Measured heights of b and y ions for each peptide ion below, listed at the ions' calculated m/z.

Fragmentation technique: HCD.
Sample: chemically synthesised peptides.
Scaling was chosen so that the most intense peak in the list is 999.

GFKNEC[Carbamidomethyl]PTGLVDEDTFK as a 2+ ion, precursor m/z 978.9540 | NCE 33
[147.113, 315] <y1>
[205.097, 63] <b2>
[294.181, 390] <y2>
[333.192, 77] <b3>
[395.229, 363] <y3>
[447.235, 305] <b4>
[510.256, 285] <y4>
[576.278, 270] <b5>
[639.298, 461] <y5>
[736.308, 296] <b6>
[754.325, 552] <y6>
[853.394, 345] <y7>
[876.909, 132] <y15++>
[934.409, 34] <b8>
[966.478, 101] <y8>
[991.430, 25] <b9>
[1023.499, 354] <y9>
[1104.514, 69] <b10>
[1124.547, 155] <y10>
[1203.583, 195] <b11>
[1221.600, 999] <y11>
[1318.610, 35] <b12>
[1381.630, 265] <y12>
[1510.673, 155] <y13>
[1562.679, 25] <b14>
[1624.716, 148] <y14>

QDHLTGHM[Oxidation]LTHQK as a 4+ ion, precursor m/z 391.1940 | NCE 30
[147.113, 537] <y1>
[206.619, 251] <y3++>
[275.171, 611] <y2>
[313.685, 66] <y5++>
[381.152, 107] <b3>
[412.230, 999] <y3>
[429.868, 222] <b11+++>
[440.228, 176] <y11+++>
[455.732, 382] <y7++>
[484.243, 409] <y8++>
[513.278, 870] <y4>
[534.766, 662] <y9++>
[591.308, 211] <y10++>
[626.362, 616] <y5>

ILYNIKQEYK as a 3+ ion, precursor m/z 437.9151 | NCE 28
[147.113, 198] <y1>
[227.175, 142] <b2>
[284.142, 2] <y4++>
[310.176, 399] <y2>
[348.190, 13] <y5++>
[390.239, 6] <b3>
[404.732, 35] <y6++>
[439.219, 48] <y3>
[461.753, 312] <y7++>
[504.282, 34] <b4>
[543.285, 999] <y8++>
[567.277, 120] <y4>
[583.316, 1] <b9++>
[599.827, 729] <y9++>
[617.366, 3] <b5>
[695.372, 224] <y5>
[808.456, 148] <y6>
[922.499, 207] <y7>
[1002.562, 2] <b8>
[1085.563, 35] <y8>

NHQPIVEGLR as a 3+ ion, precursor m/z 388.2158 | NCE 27
[173.116, 1] <y3++>
[175.119, 158] <y1>
[190.587, 4] <b3++>
[239.114, 38] <b4++>
[252.109, 333] <b2>
[287.171, 21] <y5++>
[288.203, 23] <y2>
[295.656, 30] <b5++>
[345.224, 415] <y3>
[380.168, 683] <b3>
[392.240, 3] <y7++>
[474.267, 758] <y4>
[477.220, 265] <b4>
[573.336, 999] <y5>
[590.305, 222] <b5>
[686.420, 16] <y6>
[689.373, 27] <b6>

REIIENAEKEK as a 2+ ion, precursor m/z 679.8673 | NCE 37
[147.113, 182] <y1>
[276.155, 189] <y2>
[404.250, 177] <y3>
[512.319, 154] <b4>
[606.815, 179] <b10++>
[641.362, 232] <b5>
[755.405, 220] <b6>
[826.442, 236] <b7>
[955.484, 999] <b8>
[1083.579, 317] <b9>

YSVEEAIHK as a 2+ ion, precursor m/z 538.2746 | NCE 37
[147.113, 116] <y1>
[251.103, 410] <b2>
[284.172, 999] <y2>
[350.171, 16] <b3>
[363.693, 15] <y6++>
[397.256, 163] <y3>
[413.227, 70] <y7++>
[456.743, 39] <y8++>
[468.293, 202] <y4>
[479.214, 10] <b4>
[597.336, 280] <y5>
[608.256, 12] <b5>
[726.378, 500] <y6>
[825.446, 320] <y7>
[912.479, 340] <y8>

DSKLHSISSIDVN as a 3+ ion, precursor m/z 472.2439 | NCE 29
[133.061, 999] <y1>
[232.129, 77] <y2>
[434.730, 55] <b8++>
[460.240, 56] <y4>
[478.246, 145] <b9++>
[534.788, 140] <b10++>
[581.304, 55] <b5>
[592.301, 559] <b11++>
[650.349, 31] <y12++>
[668.336, 42] <b6>
[781.420, 128] <b7>
[868.452, 48] <b8>
[955.484, 71] <b9>
[1183.595, 144] <b11>

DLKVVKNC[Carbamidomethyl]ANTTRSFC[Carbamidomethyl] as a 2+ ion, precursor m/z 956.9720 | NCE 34
[179.048, 103] <y1>
[229.118, 70] <b2>
[326.117, 32] <y2>
[357.213, 263] <b3>
[456.282, 999] <b4>
[555.350, 220] <b5>
[569.250, 75] <y4>
[670.298, 78] <y5>
[679.801, 110] <y11++>
[729.335, 68] <y12++>
[771.345, 98] <y6>
[778.869, 61] <y13++>
[842.917, 168] <y14++>
[867.951, 49] <b15++>
[885.388, 131] <y7>
[899.459, 118] <y15++>
[956.425, 247] <y8>
[1116.456, 276] <y9>
[1230.499, 795] <y10>
[1358.594, 796] <y11>
[1457.662, 729] <y12>
[1556.731, 256] <y13>

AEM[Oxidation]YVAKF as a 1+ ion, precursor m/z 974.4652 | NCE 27
[294.181, 232] <y2>
[348.122, 784] <b3>
[365.218, 368] <y3>
[464.287, 308] <y4>
[511.186, 999] <b4>
[610.254, 996] <b5>
[627.350, 156] <y5>
[681.291, 647] <b6>
[774.385, 205] <y6>
[809.386, 180] <b7>

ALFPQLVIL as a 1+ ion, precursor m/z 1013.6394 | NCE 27
[185.128, 87] <b2>
[245.186, 65] <y2>
[332.197, 148] <b3>
[344.254, 17] <y3>
[429.250, 47] <b4>
[457.338, 28] <y4>
[557.308, 316] <b5>
[670.392, 798] <b6>
[682.450, 915] <y6>
[769.461, 999] <b7>
[829.518, 170] <y7>
[882.545, 287] <b8>

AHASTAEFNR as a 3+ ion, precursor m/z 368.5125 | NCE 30
[175.119, 373] <y1>
[209.103, 575] <b2>
[218.619, 47] <y3++>
[280.140, 408] <b3>
[289.162, 351] <y2>
[367.172, 106] <b4>
[436.230, 999] <y3>
[468.220, 170] <b5>
[539.257, 153] <b6>
[565.273, 547] <y4>
[636.310, 71] <y5>
[668.300, 36] <b7>
[737.358, 4] <y6>